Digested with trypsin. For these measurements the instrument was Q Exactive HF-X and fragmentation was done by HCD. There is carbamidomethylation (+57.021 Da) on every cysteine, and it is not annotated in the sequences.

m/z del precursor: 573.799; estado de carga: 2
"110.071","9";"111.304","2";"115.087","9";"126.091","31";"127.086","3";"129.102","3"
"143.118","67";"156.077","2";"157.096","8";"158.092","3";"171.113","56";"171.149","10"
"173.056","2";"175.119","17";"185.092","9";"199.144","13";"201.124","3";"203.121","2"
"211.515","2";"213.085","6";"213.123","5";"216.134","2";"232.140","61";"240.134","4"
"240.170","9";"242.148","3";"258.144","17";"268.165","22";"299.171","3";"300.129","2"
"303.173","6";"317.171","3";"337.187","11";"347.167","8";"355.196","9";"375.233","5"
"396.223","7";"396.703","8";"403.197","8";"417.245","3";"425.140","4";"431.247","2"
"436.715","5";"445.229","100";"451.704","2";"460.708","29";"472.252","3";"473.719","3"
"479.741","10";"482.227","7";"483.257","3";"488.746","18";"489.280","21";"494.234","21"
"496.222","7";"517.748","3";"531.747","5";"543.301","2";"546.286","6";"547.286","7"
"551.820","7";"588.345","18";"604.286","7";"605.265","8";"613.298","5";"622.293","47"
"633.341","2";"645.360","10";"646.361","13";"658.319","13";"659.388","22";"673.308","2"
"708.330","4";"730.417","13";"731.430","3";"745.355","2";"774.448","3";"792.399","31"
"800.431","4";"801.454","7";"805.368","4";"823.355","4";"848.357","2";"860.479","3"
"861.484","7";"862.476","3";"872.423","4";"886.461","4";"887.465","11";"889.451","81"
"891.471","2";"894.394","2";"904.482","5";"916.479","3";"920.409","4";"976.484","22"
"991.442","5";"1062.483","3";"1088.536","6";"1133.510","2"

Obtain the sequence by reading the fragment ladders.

Precursor record: m/z 573.799 | charge 2+ | neutral mass 1145.583 Da.

Stepping through the y ions from the C-terminus, beginning from water plus a proton (19.018):
y1 175.119: +156.101 = R
y2 232.140: +57.021 = G
y3 347.167: +115.027 = D
y4 494.234: +147.067 = F
y5 622.293: +128.059 = Q
y? 792.399: +170.106 = possibly A + V, or G + L/I (order not shown)
y? 889.451: +97.052 = P
y? 976.484: +87.033 = S
From the last y ion to the intact peptide (MH+): 170.11 = possibly A + V, or G + L/I (order not shown)

For the b series, read from the N-terminus and start from a proton (1.007):
b2 171.113: +170.106 = possibly A + V, or G + L/I (order not shown)
b3 258.144: +87.031 = S
b4 355.196: +97.052 = P
b? 800.431: +445.235 = an unresolved gap
End of the b ladder to MH+ - H2O: 328.15 = an unresolved gap

Together the steps give (170.106 Da)SP(170.106 Da)QFDGR, with each open stretch written as its mass.

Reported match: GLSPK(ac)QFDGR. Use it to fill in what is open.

GL accounts for the 170.106 gap (calc. 170.106).
K(ac) accounts for the 170.106 gap (calc. 170.106).
Whole peptide: calculated 1145.583 Da, measured 1145.583.

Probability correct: 0.99
Annotation: 126.091: immonium K(ac)-NH3 | 143.118: a2 | 157.096: internal SP-CO | 158.092: y1-NH3 | 171.113: b2 | 173.056: internal DG | 175.119: y1 | 185.092: internal SP | 201.124: internal LS | 232.140: y2 | 240.134: b3-H2O | 240.170: internal PK(ac)-CO | 258.144: b3 | 268.165: internal PK(ac) | 299.171: internal K(ac)Q | 337.187: b4-H2O | 347.167: y3 | 355.196: b4 | 396.223: internal PK(ac)Q | 396.703: y6(2+) | 436.715: y7-NH3(2+) | 445.229: y7(2+) | 479.741: y8-H2O(2+) | 483.257: internal SPK(ac)Q | 488.746: y8(2+) | 494.234: y4 | 604.286: y5-H2O | 605.265: y5-NH3 | 622.293: y5 | 658.319: internal PK(ac)QFD | 792.399: y6 | 800.431: b7 | 872.423: y7-NH3 | 889.451: y7 | 976.484: y8